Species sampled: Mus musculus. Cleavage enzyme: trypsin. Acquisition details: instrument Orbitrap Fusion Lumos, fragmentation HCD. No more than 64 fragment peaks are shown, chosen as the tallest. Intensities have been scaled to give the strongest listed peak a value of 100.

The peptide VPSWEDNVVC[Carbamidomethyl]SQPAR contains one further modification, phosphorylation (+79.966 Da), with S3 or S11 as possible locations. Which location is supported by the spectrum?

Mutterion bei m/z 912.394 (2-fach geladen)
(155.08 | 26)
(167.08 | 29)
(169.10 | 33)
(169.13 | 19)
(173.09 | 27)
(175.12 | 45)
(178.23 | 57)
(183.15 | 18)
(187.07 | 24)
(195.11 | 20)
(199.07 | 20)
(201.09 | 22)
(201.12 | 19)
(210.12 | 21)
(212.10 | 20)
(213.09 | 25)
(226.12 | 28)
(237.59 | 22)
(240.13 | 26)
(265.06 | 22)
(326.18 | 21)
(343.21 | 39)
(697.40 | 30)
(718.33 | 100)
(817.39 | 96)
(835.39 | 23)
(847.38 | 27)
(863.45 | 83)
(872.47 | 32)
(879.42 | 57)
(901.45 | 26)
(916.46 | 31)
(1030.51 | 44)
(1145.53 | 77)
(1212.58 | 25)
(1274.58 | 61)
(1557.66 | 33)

Evidence: y6 at 718.33, y7 at 817.39 and y10 at 1145.53. Fits S3. Does not fit S11. The modified site is S3, giving VPS[Phospho]WEDNVVC[Carbamidomethyl]SQPAR.

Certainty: near certain, 98%
Peak labels: 169.10 -> internal PA | 169.13 -> a2 | 175.12 -> y1 | 226.12 -> internal QP | 265.06 -> internal PS[Phospho] | 326.18 -> y3-NH3 | 343.21 -> y3 | 718.33 -> y6 | 817.39 -> y7 | 916.46 -> y8 | 1030.51 -> y9 | 1145.53 -> y10 | 1274.58 -> y11